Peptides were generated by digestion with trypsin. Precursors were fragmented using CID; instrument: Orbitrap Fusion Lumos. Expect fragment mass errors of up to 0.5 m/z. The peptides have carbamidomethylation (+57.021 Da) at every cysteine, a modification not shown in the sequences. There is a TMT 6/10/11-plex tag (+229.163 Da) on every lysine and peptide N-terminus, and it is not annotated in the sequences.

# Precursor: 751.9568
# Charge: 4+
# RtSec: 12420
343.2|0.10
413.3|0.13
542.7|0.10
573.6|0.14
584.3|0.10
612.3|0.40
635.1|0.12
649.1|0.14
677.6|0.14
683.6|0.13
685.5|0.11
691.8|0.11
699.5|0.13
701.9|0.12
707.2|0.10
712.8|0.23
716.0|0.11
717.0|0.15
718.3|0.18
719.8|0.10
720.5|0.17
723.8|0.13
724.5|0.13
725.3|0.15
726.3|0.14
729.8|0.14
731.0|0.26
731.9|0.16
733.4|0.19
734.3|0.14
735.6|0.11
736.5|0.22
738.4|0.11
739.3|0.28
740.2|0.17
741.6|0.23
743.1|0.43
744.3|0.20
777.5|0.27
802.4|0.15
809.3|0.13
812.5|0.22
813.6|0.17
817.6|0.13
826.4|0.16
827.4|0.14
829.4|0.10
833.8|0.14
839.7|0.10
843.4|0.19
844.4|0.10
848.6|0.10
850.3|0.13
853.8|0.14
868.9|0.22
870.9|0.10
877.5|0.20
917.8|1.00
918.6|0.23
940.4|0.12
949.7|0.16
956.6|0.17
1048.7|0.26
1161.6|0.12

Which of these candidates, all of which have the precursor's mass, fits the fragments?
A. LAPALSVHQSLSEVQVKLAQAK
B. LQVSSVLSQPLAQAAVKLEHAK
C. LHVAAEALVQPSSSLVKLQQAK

Which one? B, LQVSSVLSQPLAQAAVKLEHAK. Series b and y, matched ions: 6 for A, 16 for B and 7 for C.

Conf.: near certain, 99%
Peak assignments:
917.8	y13++
612.3	y13+++
868.9	y12++
812.5	y11++ or y19+++
843.4	b6
956.6	b7
826.4	y5 or b14++
343.2	b1
584.3	y3
844.4	b6 13C